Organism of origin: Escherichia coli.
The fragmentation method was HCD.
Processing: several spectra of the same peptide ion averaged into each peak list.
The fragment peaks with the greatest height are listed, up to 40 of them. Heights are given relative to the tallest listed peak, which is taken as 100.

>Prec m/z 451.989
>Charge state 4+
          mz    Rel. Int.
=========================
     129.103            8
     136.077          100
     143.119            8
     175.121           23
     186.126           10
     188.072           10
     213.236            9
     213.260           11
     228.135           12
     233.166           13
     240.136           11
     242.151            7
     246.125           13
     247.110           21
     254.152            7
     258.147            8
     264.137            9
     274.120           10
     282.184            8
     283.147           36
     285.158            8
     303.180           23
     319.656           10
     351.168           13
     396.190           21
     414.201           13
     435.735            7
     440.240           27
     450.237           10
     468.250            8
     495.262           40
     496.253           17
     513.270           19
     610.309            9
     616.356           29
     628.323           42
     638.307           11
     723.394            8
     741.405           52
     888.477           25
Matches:
1) EGLNVLQYFISTHGAR	0.99
Formula: C81H125N23O24; Calculated mass: 1803.9268 Da; Cleavages seen: 8 of 15; Protein: DNA-directed RNA polymerase subunit beta' (rpoC, P0A8T7); Species: Escherichia coli; Residues whose order the peaks leave open: E1-N4, L6-Y8, S11-T12, G14-A15
What each peak is:
- imm. Y, 136.077
- y1, 175.121
- internal LN, 228.135
- internal LQ, 242.151
- internal GLN, 285.158
- y3, 303.180
- b4-H2O, 396.190
- b4, 414.201
- y8-H2O++, 435.735
- y4, 440.240
- b5-H2O, 495.262
- b5, 513.270
- y6-H2O, 610.309
- y6, 628.323
- y7-H2O, 723.394
- y7, 741.405
- y8, 888.477